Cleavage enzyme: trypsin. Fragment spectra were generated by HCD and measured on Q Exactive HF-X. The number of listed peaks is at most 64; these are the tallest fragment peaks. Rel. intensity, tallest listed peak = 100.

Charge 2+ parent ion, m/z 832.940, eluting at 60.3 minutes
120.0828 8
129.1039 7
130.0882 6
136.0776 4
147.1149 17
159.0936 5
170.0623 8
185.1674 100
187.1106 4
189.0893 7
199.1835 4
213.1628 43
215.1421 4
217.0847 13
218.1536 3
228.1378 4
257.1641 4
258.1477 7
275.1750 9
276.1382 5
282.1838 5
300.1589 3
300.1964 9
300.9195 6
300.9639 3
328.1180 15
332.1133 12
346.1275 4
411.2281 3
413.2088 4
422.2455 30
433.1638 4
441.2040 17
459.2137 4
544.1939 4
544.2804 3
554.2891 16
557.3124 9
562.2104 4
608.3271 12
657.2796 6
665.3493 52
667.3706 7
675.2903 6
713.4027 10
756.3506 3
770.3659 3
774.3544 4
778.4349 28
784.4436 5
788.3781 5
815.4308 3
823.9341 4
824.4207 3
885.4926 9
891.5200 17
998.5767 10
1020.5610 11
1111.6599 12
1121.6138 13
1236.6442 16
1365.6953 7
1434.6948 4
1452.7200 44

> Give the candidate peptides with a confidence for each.
LVSEDTELLGWFQK, probability 0.99

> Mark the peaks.
imm F = 120.08, y_1-H2O = 129.10, y_1-NH3 = 130.09, y_1 = 147.11, imm W = 159.09, a_2 = 185.17, int(VS) = 187.11, int(SE-CO) = 189.09, b_2 = 213.16, int(SE) = 217.08, y_2-H2O = 257.16, y_2-NH3 = 258.15, y_2 = 275.18, int(FQ) = 276.14, b_3-H2O = 282.18, b_3 = 300.20, int(EDT-H2O) = 328.12, int(SED) = 332.11, int(EDT) = 346.13, b_4-H2O = 411.23, y_3 = 422.25, int(SEDT) = 433.16, int(DTEL) = 459.21, y_4 = 608.33, y_5 = 665.35, b_7-H2O = 756.35, b_7 = 774.35, y_6 = 778.43, p-H2O²⁺ = 823.93, p-NH3²⁺ = 824.42, y_7 = 891.52, y_8 = 1020.56, y_9 = 1121.61, y_10 = 1236.64, y_11 = 1365.70, y_12 = 1452.72

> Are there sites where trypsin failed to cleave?
Zero missed sites.

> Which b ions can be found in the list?
b2, b3 and b7.

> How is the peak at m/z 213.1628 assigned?
m/z 213.1628 is due to b_2, that is, the first 2 residues (LV), charge 1+.